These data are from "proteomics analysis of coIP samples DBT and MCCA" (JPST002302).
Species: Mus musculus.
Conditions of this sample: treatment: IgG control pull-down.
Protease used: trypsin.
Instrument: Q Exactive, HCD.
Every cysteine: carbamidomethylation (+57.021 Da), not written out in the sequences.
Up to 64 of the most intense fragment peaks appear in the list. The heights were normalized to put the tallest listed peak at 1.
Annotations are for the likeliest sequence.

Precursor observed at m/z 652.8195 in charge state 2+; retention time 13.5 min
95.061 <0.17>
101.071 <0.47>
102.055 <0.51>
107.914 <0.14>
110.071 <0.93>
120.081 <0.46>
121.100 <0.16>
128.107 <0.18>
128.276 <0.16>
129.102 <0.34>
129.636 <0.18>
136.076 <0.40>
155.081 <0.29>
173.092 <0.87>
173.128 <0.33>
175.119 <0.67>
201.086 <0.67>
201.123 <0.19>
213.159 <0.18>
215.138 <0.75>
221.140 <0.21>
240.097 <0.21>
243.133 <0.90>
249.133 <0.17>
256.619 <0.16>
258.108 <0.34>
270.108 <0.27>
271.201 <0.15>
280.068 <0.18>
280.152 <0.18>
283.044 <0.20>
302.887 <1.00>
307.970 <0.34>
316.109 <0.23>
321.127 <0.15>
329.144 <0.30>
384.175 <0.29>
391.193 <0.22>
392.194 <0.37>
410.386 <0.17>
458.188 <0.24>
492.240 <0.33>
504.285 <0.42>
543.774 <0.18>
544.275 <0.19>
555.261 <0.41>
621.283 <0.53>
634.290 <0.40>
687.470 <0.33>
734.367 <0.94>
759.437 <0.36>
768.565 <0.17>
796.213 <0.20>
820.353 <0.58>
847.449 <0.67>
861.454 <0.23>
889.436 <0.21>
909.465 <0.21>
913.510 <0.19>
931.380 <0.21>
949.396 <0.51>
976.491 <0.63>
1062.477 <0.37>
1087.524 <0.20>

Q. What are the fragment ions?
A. 101.071 (Q immonium) | 102.055 (E immonium) | 173.092 (a(2)+) | 175.119 (y(1)+) | 201.086 (b(2)+) | 329.144 (b(3)+) | 391.193 (y(3)+) | 458.188 (b(4)+) | 492.240 (y(4)+) | 543.774 (y(9)-H2O++) | 544.275 (y(9)-H2O++ 13C) | 621.283 (y(5)+) | 734.367 (y(6)+) | 847.449 (y(7)+) | 976.491 (y(8)+) | 1087.524 (y(9)-NH3+)

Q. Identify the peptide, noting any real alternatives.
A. AEQELIETSER (99%)

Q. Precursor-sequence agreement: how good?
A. m/z (calc) = 652.8201; error = -0.9 ppm.

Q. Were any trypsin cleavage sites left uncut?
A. Missed sites: 0.